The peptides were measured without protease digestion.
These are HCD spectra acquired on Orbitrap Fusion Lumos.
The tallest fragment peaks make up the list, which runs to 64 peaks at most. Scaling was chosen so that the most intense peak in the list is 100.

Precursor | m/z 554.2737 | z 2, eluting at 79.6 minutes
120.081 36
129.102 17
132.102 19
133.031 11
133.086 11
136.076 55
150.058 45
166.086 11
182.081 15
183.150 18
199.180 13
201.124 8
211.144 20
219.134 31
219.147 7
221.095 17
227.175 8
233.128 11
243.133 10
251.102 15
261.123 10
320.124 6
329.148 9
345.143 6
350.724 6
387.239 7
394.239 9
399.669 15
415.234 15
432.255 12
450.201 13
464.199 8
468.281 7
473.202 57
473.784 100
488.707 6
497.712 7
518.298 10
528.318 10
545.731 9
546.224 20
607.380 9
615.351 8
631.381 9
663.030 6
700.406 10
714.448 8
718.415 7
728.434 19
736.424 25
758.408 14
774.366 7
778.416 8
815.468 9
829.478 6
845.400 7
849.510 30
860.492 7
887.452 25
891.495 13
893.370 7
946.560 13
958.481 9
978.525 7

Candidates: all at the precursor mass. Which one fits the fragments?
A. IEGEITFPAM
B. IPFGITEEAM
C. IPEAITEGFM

Final answer: B, IPFGITEEAM. For the b and y ions, the match counts are 5 for A, 8 for B and 3 for C.

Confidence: 99%
Ion assignments: 150.058 y1 +M | 221.095 y2 +A | 211.144 b2 +IP | 415.234 b4 +FG | 528.318 b5 +I | 758.408 b7 +TE | 887.452 b8 +E | 958.481 b9 +A | 183.150 a2 | 387.239 a4 | 120.081 F immonium